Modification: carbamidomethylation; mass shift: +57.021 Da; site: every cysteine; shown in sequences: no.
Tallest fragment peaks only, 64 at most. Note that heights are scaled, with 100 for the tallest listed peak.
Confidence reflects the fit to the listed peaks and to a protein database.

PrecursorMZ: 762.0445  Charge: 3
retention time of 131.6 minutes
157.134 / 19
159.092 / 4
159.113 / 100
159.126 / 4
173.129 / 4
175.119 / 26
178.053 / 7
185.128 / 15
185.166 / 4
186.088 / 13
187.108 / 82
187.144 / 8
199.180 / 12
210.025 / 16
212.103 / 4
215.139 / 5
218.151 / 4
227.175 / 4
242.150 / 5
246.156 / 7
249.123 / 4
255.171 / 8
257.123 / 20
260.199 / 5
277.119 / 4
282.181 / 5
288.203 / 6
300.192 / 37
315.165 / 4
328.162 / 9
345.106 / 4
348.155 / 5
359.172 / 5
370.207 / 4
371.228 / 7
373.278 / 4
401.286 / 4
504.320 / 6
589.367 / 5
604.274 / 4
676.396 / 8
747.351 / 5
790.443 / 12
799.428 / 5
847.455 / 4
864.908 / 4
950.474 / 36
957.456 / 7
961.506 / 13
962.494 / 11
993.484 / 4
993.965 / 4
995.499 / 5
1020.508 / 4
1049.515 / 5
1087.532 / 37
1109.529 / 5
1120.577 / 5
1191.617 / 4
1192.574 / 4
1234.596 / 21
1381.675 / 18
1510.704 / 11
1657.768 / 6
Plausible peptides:
#1 SVIAGQAFEFFHCNSSTLIR [99%]
Mods: only the fixed ones
Theoretical neutral mass: 2283.1106 Da
Bond coverage: 16 of 19
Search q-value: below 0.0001
Protein: Major vault protein-like protein (LtaPh_2102200, A0A640KGN1)
Location: 678-697
Measured neutral mass: 2283.112 Da
Matched peaks:
internal IA-28 157.134
a2 159.113
y1 175.119
internal IA 185.128
internal GQ 186.088
b2 187.108
internal TL-28 187.144
internal LI-28 199.180
internal TL 215.139
internal LI 227.175
internal IAG 242.150
internal FE-28 249.123
internal AGQ 257.123
internal FE 277.119
b3-18 282.181
y2 288.203
b3 300.192
internal AGQA 328.162
internal AFE 348.155
internal IAGQ 370.207
b4 371.228
y3 401.286
y5 589.367
y6 676.396
y12-17(2+) 747.351
y7 790.443
y14(2+) 864.908
y8 950.474
y16(2+) 957.456
y18(2+) 1049.515
y9 1087.532
y10 1234.596
y11 1381.675
y12 1510.704
y13 1657.768

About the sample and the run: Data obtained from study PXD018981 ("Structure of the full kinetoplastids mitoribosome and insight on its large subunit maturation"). Organisms in this study: Leishmania tarentolae and Trypanosoma cruzi cruzi. Protease for the digest: trypsin. Instrument and fragmentation method: Q Exactive, HCD.